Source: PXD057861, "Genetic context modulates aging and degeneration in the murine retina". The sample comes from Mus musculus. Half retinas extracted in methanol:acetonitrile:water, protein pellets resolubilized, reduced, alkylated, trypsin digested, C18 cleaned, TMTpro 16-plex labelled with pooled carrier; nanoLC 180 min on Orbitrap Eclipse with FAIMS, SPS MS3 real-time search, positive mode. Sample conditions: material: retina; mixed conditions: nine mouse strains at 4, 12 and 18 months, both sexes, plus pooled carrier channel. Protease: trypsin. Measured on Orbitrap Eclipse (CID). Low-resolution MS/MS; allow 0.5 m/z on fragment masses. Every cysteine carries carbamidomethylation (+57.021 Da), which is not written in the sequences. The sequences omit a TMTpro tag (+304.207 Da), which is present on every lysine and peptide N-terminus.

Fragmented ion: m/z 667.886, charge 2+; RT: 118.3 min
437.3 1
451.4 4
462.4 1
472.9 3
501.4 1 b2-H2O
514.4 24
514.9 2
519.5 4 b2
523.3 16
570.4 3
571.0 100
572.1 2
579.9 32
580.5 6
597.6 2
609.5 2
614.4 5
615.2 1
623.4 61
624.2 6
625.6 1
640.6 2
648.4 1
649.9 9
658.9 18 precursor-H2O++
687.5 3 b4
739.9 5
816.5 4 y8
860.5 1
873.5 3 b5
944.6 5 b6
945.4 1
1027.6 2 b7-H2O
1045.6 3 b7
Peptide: TIPAWATLSA
ID confidence: 0.90
Mods: only the fixed ones
Elemental formula: C56[13C]7H100N12[15N]2O17
Intensity explained: 13%
Precursor neutral mass: 1333.757 Da
Cleavage: one end was not made by the enzyme
Residues whose order the peaks leave open: T1-I2, P3-A4, L8-A10